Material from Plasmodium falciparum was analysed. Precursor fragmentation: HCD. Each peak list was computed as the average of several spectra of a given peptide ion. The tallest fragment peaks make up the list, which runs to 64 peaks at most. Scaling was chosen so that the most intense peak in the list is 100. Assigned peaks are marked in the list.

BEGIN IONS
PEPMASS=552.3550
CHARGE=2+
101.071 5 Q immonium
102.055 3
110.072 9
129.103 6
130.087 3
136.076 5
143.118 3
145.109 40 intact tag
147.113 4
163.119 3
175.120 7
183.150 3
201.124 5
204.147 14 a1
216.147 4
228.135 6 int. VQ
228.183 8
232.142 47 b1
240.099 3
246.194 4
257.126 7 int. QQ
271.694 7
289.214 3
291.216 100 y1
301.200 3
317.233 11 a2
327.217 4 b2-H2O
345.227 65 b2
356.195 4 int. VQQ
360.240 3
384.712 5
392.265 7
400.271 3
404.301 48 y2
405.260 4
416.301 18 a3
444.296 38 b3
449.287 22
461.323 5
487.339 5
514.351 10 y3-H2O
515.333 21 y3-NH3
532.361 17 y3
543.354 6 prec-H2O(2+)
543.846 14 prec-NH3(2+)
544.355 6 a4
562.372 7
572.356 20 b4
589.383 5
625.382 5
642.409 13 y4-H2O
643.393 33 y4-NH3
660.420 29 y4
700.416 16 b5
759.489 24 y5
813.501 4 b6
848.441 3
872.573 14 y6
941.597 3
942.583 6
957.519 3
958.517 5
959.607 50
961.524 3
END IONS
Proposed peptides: {"[+144.1021]-SLVQQLK[+144.1021]": "very strong"}
Modifications: an iTRAQ 4-plex tag on the N-terminus and an iTRAQ 4-plex tag on K7 | Calculated mass: 1102.6954 Da | Matched intensity: 74% | Order not fixed by the main ion series: none